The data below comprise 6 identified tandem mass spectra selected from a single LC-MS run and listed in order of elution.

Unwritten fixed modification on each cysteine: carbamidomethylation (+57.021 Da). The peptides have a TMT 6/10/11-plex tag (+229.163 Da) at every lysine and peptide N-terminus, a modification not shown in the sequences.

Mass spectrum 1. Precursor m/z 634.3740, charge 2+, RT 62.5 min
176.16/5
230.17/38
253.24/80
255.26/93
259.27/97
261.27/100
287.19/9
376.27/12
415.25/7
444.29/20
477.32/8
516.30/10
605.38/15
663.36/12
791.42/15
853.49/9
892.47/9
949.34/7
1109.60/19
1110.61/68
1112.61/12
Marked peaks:
376.27 → y(1)
477.32 → y(2)
605.38 → y(3)
853.49 → y(5)
287.19 → b(1)
415.25 → b(2)
516.30 → b(3)
663.36 → b(4)
791.42 → b(5)
892.47 → b(6)
230.17 → cleaved tag
Peptide: GQTFQTK
How sure: 99%
Could also be: none

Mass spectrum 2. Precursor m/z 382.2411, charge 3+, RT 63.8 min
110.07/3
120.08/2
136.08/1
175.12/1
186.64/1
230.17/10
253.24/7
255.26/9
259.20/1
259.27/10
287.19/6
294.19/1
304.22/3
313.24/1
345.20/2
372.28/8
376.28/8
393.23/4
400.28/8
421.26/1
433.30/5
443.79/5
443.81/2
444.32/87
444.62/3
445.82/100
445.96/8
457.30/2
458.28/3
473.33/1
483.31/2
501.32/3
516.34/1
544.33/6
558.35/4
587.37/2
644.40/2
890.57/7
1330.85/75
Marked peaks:
376.28 → y(1)
473.33 → y(2)
587.37 → y(3)
294.19 → y(3) 2+
644.40 → y(4)
501.32 → b(3)
558.35 → b(4)
483.31 → b(3)-H2O
230.17 → cleaved tag
Peptide: LTGGNPK
How sure: 85%
Could also be: none

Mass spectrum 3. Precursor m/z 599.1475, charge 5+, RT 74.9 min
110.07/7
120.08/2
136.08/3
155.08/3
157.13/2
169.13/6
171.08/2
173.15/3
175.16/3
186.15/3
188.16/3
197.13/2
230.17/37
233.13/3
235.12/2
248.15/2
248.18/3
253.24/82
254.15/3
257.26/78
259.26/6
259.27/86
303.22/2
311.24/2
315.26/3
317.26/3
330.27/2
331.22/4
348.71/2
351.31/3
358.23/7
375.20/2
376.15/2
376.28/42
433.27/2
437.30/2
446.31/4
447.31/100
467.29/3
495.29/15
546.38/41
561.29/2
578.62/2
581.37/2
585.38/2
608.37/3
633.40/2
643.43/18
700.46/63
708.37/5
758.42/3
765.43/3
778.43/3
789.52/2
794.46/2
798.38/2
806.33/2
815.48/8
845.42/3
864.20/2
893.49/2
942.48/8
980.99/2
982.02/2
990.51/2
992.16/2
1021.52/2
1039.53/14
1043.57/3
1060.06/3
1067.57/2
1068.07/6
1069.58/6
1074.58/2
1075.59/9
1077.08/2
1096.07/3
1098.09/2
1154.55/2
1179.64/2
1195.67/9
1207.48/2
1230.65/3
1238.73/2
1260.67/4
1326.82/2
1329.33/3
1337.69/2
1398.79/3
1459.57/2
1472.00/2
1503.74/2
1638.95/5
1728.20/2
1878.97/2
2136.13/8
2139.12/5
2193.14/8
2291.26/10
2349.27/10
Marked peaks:
376.28 → y(1)
447.31 → y(2)
546.38 → y(3)
643.43 → y(4)
700.46 → y(5)
815.48 → y(6)
1075.59 → y(8)
331.22 → b(1)
789.52 → b(3)
2349.27 → b(14)
303.22 → a(1)
254.15 → int GPV
376.15 → int PYD
136.08 → imm. Y
230.17 → cleaved tag
Peptide: TTKPCKVEREPYDGPVAK
How sure: 99%
Could also be: none

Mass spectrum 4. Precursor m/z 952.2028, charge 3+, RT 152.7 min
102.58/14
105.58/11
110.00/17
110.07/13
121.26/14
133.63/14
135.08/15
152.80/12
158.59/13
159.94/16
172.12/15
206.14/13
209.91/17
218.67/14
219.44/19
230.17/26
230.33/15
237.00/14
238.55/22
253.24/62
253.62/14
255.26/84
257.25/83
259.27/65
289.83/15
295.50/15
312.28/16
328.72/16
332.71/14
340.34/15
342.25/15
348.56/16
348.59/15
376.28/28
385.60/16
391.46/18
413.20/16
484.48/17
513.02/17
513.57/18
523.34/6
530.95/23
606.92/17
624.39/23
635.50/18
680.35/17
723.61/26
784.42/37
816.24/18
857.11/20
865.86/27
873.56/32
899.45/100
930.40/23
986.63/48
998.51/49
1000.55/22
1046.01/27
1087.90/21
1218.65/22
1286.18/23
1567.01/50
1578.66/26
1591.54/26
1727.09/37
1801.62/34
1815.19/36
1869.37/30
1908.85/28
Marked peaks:
376.28 → y(1)
523.34 → y(2)
624.39 → y(3)
784.42 → y(4)
899.45 → y(5)
998.51 → y(6)
873.56 → b(4)
986.63 → b(5)
230.17 → cleaved tag
Peptide: KTGQLVSLSEQNLVDCTFK
How sure: 90%
Could also be: none

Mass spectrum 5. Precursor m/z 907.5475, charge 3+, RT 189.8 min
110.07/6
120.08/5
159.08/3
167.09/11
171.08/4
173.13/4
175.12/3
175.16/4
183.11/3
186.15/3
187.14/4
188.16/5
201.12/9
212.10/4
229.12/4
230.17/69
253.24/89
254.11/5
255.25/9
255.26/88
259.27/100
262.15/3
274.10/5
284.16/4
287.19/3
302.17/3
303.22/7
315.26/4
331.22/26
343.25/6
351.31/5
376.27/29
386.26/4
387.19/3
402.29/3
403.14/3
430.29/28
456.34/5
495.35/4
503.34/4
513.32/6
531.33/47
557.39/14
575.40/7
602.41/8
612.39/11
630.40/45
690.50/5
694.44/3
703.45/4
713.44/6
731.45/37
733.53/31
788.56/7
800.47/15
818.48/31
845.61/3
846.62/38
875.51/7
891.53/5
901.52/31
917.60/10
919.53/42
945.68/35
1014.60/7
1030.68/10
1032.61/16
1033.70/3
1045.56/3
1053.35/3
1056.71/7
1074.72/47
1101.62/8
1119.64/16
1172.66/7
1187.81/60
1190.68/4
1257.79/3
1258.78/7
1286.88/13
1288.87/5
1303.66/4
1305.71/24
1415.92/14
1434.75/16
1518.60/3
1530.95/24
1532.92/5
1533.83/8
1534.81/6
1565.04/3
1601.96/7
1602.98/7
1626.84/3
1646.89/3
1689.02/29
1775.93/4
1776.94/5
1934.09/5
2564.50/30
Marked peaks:
376.27 → y(1)
733.53 → y(2)
846.62 → y(3)
945.68 → y(4)
1074.72 → y(5)
1187.81 → y(6)
1286.88 → y(7)
1415.92 → y(8)
1530.95 → y(9)
1689.02 → y(11)
331.22 → b(1)
430.29 → b(2)
531.33 → b(3)
630.40 → b(4)
731.45 → b(5)
818.48 → b(6)
919.53 → b(7)
1032.61 → b(8)
1119.64 → b(9)
1190.68 → b(10)
1305.71 → b(11)
1434.75 → b(12)
1533.83 → b(13)
1646.89 → b(14)
1056.71 → y(5)-H2O
513.32 → b(3)-H2O
612.39 → b(4)-H2O
713.44 → b(5)-H2O
800.47 → b(6)-H2O
901.52 → b(7)-H2O
1014.60 → b(8)-H2O
1101.62 → b(9)-H2O
1172.66 → b(10)-H2O
303.22 → a(1)
402.29 → a(2)
503.34 → a(3)
602.41 → a(4)
703.45 → a(5)
891.53 → a(7)
159.08 → int SA
173.13 → int VT-CO
183.11 → int VT-H2O
201.12 → int VT
229.12 → int EV
274.10 → int SAD
284.16 → int TVT-H2O
302.17 → int TVT
387.19 → int LSAD
403.14 → int SADE
230.17 → cleaved tag
Peptide: TVTVTSTLSADEVLEVLKK
How sure: 99%
Could also be: none

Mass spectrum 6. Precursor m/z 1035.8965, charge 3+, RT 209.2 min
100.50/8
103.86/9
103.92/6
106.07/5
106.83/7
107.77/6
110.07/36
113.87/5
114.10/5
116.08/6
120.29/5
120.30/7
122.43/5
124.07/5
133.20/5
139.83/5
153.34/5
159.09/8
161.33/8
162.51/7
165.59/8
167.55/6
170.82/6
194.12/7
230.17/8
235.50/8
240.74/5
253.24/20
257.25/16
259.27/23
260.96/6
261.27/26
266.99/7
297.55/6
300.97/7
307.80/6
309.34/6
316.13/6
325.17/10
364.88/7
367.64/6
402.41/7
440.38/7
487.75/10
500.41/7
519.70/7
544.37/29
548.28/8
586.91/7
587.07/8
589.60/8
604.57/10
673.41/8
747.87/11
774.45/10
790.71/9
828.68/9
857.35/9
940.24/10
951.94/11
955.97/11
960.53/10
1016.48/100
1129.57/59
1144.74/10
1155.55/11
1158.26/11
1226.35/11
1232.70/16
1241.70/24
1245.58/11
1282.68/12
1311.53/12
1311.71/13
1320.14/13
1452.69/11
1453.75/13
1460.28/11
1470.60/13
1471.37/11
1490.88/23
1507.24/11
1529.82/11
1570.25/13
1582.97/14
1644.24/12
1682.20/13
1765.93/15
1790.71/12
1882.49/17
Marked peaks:
544.37 → y(3)
673.41 → y(4)
774.45 → y(5)
960.53 → y(6)
1241.70 → y(9)
1016.48 → b(8)
1129.57 → b(9)
1452.69 → b(11)
1765.93 → b(14)
110.07 → imm. H
159.09 → imm. W
230.17 → cleaved tag
Peptide: GTGLDNNDIHWVLTVPAIWTEPAK
How sure: 90%
Could also be: none

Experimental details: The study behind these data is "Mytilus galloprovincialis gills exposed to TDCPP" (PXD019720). This sample is of Mytilus galloprovincialis origin. Digestion was done with trypsin. Analysis was carried out on LTQ Orbitrap Elite.